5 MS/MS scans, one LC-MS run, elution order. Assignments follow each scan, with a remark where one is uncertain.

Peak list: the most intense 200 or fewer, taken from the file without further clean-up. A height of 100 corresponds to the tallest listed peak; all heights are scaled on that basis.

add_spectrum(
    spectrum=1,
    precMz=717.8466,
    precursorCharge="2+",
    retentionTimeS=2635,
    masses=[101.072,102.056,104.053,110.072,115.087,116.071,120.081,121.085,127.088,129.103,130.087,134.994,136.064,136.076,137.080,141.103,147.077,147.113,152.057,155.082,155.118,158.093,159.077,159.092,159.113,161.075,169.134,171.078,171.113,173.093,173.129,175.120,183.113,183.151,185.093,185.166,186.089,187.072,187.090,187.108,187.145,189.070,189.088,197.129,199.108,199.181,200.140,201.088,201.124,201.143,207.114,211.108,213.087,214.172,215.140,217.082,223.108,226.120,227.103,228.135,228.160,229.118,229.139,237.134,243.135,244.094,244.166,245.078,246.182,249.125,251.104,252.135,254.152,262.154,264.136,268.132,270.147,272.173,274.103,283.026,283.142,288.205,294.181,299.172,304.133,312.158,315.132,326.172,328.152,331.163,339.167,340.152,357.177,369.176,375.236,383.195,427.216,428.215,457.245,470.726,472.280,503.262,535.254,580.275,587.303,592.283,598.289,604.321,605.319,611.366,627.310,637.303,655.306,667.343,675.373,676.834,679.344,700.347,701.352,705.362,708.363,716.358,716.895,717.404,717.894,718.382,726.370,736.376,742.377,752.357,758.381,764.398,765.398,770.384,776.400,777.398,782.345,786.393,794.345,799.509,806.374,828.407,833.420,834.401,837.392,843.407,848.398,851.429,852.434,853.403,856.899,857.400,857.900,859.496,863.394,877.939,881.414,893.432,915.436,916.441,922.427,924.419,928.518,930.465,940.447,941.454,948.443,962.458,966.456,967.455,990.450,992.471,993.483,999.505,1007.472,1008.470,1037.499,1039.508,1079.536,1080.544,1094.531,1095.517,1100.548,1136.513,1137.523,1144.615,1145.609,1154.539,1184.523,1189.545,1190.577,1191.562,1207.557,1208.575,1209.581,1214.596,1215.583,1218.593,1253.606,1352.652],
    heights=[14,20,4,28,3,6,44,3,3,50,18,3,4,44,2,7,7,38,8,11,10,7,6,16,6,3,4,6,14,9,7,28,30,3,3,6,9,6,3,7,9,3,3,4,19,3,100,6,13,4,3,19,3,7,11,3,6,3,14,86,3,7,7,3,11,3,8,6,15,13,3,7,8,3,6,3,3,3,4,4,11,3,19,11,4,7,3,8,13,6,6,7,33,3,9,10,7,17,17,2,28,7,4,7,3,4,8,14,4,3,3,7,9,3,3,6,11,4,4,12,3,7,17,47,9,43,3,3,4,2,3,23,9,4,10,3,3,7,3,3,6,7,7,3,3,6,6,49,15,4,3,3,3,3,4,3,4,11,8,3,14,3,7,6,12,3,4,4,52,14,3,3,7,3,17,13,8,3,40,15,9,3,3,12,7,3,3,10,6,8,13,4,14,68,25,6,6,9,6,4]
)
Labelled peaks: 147.113 (y1), 294.181 (y2), 457.245 (y3), 604.321 (y4), 705.362 (y5), 776.400 (y6), 228.135 (b2), 299.172 (b3), 428.215 (b4), 129.103 (y1-18), 130.087 (y1-17), 758.381 (y6-18), 211.108 (b2-17), 200.140 (a2), 315.132 (int(NAE)), 102.056 (imm(E)), 120.081 (imm(F)), 136.076 (imm(Y)), 121.085 (imm(F) isotope), 137.080 (imm(Y) isotope), 201.143 (a2 isotope), 229.139 (b2 isotope), 605.319 (y4 isotope), 777.398 (y6 isotope)
Rank 1: LNAENN[Deamidated]ATFYFK isolated at M+2
Confidence: possible
Also possible: LNAEN[Deamidated]NATFYFK isolated at M+2 - possible
Neutral mass: 1433.679 Da (M+2 peak)

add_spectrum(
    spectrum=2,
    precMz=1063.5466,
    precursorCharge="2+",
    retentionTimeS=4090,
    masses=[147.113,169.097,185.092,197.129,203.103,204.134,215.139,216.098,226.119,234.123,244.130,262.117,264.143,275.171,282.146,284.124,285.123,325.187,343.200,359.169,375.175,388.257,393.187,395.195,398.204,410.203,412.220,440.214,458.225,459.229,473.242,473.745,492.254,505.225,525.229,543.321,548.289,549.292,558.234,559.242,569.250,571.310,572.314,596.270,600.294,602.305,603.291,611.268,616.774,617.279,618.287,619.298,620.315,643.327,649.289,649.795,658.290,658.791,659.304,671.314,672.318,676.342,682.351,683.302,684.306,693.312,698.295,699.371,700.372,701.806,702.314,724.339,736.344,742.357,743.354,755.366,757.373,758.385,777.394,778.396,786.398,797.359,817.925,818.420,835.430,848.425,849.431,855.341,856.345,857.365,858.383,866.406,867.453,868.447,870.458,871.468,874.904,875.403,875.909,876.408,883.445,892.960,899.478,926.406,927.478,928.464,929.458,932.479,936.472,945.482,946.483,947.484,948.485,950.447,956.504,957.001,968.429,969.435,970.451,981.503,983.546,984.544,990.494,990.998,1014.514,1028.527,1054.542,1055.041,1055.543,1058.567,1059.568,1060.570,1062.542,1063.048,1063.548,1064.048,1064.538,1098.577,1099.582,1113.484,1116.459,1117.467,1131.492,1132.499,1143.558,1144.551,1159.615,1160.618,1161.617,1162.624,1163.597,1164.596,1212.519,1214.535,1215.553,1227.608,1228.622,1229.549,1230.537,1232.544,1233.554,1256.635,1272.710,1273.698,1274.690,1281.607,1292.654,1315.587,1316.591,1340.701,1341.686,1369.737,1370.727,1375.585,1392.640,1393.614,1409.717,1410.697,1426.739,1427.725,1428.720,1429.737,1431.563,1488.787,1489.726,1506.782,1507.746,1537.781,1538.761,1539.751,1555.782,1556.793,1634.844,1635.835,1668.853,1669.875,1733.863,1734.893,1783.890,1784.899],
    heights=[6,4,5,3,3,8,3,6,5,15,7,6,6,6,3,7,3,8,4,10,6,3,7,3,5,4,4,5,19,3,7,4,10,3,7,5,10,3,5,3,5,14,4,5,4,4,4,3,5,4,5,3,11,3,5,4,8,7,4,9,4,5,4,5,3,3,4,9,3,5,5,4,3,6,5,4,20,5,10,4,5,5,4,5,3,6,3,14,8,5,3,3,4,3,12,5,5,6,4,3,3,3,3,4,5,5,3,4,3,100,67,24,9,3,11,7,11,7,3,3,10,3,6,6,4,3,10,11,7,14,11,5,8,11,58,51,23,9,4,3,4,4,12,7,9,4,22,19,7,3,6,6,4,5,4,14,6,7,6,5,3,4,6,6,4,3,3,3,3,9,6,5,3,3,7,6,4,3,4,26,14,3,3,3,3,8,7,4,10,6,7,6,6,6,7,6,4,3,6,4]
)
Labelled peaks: 147.113 (y1), 755.366 (y6), 777.394 (y13^2+), 343.200 (b3), 458.225 (b4), 571.310 (b5), 699.371 (b6), 786.398 (b7), 899.478 (b8), 1028.527 (b9), 1143.558 (b10), 1256.635 (b11), 1369.737 (b12), 1506.782 (b13), 1634.844 (b14), 817.925 (b14^2+), 867.453 (b15^2+), 244.130 (y2-18), 600.294 (y5-18), 325.187 (b3-18), 440.214 (b4-18), 682.351 (b6-17), 620.315 (b11-17^2+), 1488.787 (b13-18), 1062.542 (prec^2+), 459.229 (b4 isotope), 572.314 (b5 isotope), 700.372 (b6 isotope), 818.420 (b14^2+ isotope), 1063.048 (prec^2+ isotope), 1063.548 (prec^2+ 2nd isotope), 1064.048 (prec^2+ 3rd isotope), 1635.835 (b14 isotope)
Rank 1: VDKDLQSLEDILHQVEN[Deamidated]K isolated at M+2
Confidence: probable
Explained intensity: 21%
Bond coverage: 14 of 17
Neutral mass: 2125.079 Da (M+2 peak)

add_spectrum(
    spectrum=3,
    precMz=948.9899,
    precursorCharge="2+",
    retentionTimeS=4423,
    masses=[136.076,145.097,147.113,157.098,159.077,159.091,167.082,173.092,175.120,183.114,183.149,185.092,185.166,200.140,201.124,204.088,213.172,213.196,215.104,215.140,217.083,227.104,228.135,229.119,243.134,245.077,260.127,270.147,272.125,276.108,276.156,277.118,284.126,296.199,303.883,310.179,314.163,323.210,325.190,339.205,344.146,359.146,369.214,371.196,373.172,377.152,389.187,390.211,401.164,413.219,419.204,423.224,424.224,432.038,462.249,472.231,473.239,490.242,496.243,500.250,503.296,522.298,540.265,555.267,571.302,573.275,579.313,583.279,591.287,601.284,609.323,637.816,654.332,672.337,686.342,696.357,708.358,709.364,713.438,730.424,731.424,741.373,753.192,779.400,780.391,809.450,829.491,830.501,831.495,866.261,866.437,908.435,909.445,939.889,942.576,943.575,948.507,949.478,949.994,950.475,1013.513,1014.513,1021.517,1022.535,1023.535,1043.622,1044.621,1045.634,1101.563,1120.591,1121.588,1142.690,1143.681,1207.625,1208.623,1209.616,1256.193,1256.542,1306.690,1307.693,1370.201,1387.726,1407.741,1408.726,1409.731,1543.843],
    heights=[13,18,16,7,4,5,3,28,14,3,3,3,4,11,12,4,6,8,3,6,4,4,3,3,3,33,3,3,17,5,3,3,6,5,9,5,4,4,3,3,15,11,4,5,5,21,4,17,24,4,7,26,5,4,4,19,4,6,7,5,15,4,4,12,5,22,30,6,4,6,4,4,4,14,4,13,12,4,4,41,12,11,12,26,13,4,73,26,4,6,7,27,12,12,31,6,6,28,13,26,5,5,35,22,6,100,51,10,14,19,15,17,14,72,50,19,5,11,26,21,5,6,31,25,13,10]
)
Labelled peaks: 147.113 (y1), 276.156 (y2), 423.224 (y3), 522.298 (y4), 579.313 (y5), 708.358 (y6), 779.400 (y7), 908.435 (y8), 1021.517 (y9), 1120.591 (y10), 1207.625 (y11), 1306.690 (y12), 1407.741 (y13), 173.092 (b2), 260.127 (b3), 145.097 (a2), 424.224 (y3 isotope), 709.364 (y6 isotope), 909.445 (y8 isotope), 1121.588 (y10 isotope), 1208.623 (y11 isotope), 1209.616 (y11 2nd isotope), 1307.693 (y12 isotope)
Rank 1: TASN[Deamidated]LTVSVLEAEGVFEK isolated at M+2
Confidence: probable
Explained intensity: 30%
Bond coverage: 15 of 17
Neutral mass: 1895.965 Da (M+2 peak)

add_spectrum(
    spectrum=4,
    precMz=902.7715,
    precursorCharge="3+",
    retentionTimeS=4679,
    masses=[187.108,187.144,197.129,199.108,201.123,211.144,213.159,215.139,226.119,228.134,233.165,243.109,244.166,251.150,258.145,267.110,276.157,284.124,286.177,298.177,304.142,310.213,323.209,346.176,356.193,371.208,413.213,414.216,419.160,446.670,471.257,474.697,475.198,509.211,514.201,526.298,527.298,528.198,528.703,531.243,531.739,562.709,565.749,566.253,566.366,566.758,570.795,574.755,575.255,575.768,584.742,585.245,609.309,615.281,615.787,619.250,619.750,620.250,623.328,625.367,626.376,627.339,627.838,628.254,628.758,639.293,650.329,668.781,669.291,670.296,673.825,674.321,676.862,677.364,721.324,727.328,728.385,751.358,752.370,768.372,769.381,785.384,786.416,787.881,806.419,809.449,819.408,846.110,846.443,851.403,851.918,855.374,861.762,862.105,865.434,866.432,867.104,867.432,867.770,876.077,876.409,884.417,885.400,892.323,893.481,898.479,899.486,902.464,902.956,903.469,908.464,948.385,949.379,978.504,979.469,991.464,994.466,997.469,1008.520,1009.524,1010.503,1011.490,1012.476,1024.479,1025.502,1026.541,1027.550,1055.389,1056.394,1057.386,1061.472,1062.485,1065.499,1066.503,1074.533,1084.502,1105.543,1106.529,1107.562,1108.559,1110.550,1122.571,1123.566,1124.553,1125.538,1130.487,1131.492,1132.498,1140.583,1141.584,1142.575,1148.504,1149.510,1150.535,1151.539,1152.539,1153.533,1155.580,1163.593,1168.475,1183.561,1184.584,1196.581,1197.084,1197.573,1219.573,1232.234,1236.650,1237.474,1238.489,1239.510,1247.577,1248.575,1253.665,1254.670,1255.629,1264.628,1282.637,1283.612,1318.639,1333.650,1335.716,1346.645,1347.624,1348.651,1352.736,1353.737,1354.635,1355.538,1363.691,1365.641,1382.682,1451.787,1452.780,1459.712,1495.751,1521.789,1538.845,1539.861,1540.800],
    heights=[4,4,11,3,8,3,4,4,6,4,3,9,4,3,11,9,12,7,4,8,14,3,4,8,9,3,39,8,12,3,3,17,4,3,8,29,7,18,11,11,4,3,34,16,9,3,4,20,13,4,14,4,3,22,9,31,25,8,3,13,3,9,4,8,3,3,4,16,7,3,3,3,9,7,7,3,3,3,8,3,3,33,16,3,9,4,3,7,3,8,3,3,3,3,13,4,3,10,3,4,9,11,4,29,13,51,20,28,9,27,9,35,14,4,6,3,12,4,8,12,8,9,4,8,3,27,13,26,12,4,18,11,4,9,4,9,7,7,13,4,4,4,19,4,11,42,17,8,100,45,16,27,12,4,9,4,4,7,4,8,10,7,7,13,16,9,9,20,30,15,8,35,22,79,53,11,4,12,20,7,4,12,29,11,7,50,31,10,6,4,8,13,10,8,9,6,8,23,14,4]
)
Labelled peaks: 276.157 (y2), 413.213 (y3), 526.298 (y4), 625.367 (y5), 898.479 (y7), 1026.541 (y8), 1140.583 (y9), 570.795 (y9^2+), 1253.665 (y10), 627.339 (y10^2+), 1352.736 (y11), 676.862 (y11^2+), 1451.787 (y12), 1538.845 (y13), 304.142 (b2), 892.323 (b7), 446.670 (b7^2+), 1055.389 (b8), 528.198 (b8^2+), 1168.475 (b9), 584.742 (b9^2+), 628.254 (b10^2+), 727.328 (b12^2+), 258.145 (y2-18), 768.372 (y6-17), 1008.520 (y8-18), 1009.524 (y8-17), 1122.571 (y9-18), 1123.566 (y9-17), 1236.650 (y10-17), 1335.716 (y11-17), 1521.789 (y13-17), 619.250 (b10-18^2+), 668.781 (b11-18^2+), 187.108 (int(SV)), 201.123 (int(LS)), 213.159 (int(VL)), 228.134 (int(LN)), 243.109 (int(NQ)), 251.150 (int(LH)), 267.110 (int(HE)), 286.177 (int(SVV)), 356.193 (int(LNQ)), 414.216 (y3 isotope), 527.298 (y4 isotope), 528.703 (b8^2+ isotope), 585.245 (b9^2+ isotope), 619.750 (b10-18^2+ isotope), 620.250 (b10-18^2+ 2nd isotope), 627.838 (y10^2+ isotope), 628.758 (b10^2+ isotope), 677.364 (y11^2+ isotope), 769.381 (y6-17 isotope), 899.486 (y7 isotope), 1027.550 (y8 isotope), 1056.394 (b8 isotope), 1141.584 (y9 isotope), 1254.670 (y10 isotope), 1353.737 (y11 isotope), 1452.780 (y12 isotope), 1539.861 (y13 isotope)
Rank 1: RM[Oxidation]P[Oxidation]C[Carbamidomethyl]AEDYLSVVLNQLC[Carbamidomethyl]VLHEK
Confidence: likely
Neutral mass: 2705.293 Da

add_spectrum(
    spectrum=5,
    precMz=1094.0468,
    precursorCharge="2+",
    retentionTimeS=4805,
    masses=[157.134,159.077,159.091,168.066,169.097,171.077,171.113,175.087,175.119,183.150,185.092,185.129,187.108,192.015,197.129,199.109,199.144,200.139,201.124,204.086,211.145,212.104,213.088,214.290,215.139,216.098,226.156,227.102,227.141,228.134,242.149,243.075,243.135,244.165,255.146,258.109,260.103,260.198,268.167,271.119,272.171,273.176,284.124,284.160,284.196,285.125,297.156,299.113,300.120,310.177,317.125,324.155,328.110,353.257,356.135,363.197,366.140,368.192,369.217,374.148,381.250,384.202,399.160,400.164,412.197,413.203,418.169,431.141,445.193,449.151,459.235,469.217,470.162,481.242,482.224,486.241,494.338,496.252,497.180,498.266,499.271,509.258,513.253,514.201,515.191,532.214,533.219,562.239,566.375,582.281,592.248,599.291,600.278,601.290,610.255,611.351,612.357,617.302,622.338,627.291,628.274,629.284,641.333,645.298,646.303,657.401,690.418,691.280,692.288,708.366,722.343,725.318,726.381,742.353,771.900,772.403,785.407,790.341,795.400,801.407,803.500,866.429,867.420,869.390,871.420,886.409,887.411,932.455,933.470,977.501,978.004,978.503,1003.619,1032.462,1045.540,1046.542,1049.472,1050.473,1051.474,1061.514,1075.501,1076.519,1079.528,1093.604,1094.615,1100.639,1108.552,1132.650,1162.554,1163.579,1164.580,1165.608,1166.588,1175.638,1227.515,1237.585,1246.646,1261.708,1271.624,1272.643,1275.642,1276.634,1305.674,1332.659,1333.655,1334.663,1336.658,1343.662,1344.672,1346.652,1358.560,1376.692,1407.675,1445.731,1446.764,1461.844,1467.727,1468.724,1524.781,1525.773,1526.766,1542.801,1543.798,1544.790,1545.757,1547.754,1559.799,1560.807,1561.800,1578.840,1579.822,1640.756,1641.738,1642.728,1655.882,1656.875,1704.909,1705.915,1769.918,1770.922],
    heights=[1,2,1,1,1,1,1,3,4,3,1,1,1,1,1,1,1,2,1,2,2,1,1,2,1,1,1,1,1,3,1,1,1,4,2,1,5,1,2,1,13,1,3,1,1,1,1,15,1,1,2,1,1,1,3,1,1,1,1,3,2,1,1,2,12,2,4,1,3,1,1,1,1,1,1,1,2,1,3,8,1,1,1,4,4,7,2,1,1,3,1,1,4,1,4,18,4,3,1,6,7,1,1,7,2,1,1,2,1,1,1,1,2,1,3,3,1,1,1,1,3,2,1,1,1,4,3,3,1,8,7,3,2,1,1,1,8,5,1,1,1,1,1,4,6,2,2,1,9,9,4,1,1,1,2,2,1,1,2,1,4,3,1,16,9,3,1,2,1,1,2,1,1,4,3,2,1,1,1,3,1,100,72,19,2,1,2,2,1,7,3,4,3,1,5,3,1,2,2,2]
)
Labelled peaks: 175.119 (y1), 272.171 (y2), 498.266 (y4), 611.351 (y5), 726.381 (y6), 886.409 (y7), 1049.472 (y8), 1162.554 (y9), 1275.642 (y10), 1332.659 (y11), 1542.801 (y13), 771.900 (y13^2+), 1655.882 (y14), 1769.918 (y15), 159.077 (b2), 216.098 (b3), 418.169 (b4), 532.214 (b5), 645.298 (b6), 742.353 (b7), 255.146 (y2-17), 481.242 (y4-17), 708.366 (y6-18), 869.390 (y7-17), 1524.781 (y13-18), 1525.773 (y13-17), 977.501 (y16-18^2+), 400.164 (b4-18), 514.201 (b5-18), 515.191 (b5-17), 627.291 (b6-18), 628.274 (b6-17), 725.318 (b7-17), 617.302 (a6), 171.113 (int(IG)), 183.150 (int(IP-28)), 199.109 (int(PE-28)), 200.139 (int(NI-28)), 211.145 (int(IP)), 227.102 (int(PE)), 228.134 (int(NI)), 260.103 (int(GW[Oxidation])), 268.167 (int(PIG)), 284.196 (int(IGL)), 317.125 (int(W[Oxidation]N)), 324.155 (int(PEP)), 374.148 (int(GW[Oxidation]N)), 381.250 (int(IPIG)), 159.091 (imm(W)), 273.176 (y2 isotope), 499.271 (y4 isotope), 533.219 (b5 isotope), 612.357 (y5 isotope), 646.303 (b6 isotope), 772.403 (y13^2+ isotope), 887.411 (y7 isotope), 978.004 (y16-18^2+ isotope), 978.503 (y16-18^2+ 2nd isotope), 1050.473 (y8 isotope), 1051.474 (y8 2nd isotope), 1276.634 (y10 isotope), 1333.655 (y11 isotope), 1334.663 (y11 2nd isotope), 1526.766 (y13-17 isotope), 1543.798 (y13 isotope), 1544.790 (y13 2nd isotope), 1656.875 (y14 isotope), 1770.922 (y15 isotope)
Rank 1: SAGW[Oxidation]NIPIGLLYC[Carbamidomethyl]DLPEPR
Confidence: probable
Error: -1.8 ppm
Explained intensity: 67%
Bond coverage: 16 of 18
Neutral mass: 2186.079 Da

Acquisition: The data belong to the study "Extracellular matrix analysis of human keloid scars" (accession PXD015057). In terms of species, the sample is from Homo sapiens. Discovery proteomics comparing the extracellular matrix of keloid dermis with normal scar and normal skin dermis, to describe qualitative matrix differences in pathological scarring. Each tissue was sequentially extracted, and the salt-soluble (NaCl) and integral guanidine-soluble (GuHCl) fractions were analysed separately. Conditions of this sample: material: dermis (de-epithelialized skin); extract: 0.5 M sodium chloride (loosely bound ECM fraction). Proteolysis: trypsin. Acquisition instrument: Q Exactive.